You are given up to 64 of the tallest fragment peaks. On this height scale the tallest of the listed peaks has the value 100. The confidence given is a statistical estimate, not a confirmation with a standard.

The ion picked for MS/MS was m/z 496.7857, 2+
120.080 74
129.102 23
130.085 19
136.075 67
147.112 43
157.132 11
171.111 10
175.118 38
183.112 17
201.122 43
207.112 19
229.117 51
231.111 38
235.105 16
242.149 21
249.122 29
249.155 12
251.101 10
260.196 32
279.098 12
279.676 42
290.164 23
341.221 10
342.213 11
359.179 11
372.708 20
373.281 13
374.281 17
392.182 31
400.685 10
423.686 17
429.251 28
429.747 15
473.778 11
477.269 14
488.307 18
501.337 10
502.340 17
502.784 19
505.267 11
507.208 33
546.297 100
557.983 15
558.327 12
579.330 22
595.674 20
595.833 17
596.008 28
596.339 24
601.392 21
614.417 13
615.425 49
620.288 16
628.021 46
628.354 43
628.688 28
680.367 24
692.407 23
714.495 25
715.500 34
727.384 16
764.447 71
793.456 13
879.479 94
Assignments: 879.48 is y7 | 764.45 is y6 | 136.08 is Imm-Y | 229.12 is b2 | 201.12 is a2 | 147.11 is y1 | 507.21 is internal DYLD | 260.20 is y2 | 392.18 is b3 | 129.10 is y1-18 | 601.39 is y5 | 130.09 is y1-17 | 488.31 is y4 | 620.29 is b5 | 477.27 is a4 | 373.28 is y3 | 505.27 is b4
First choice: IDYLDILK
Probability correct: 99%
Mods: none | Elemental formula: C47H77N9O14 | Precursor mass error: -2.2 ppm | Intensity explained: 35% | Cleavages seen: 7 of 7 | Source protein: ANK_REP_REGION domain-containing protein (CELE_F22G12.4, O45398) | Protein positions: 9-16 | Species: Caenorhabditis elegans | Stretches of unproven order: none

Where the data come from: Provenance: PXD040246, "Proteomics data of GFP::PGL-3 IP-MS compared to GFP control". Derived from Caenorhabditis elegans. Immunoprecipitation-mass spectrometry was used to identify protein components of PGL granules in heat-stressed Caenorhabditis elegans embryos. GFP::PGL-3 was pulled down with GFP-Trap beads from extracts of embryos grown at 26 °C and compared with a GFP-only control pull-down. The sample: material: embryos; treatment: heat stress (26 °C); extract: GFP-Trap immunoprecipitation. The protein sample was treated with trypsin for digestion. Fragmentation: HCD; instrument: Orbitrap Exploris 480.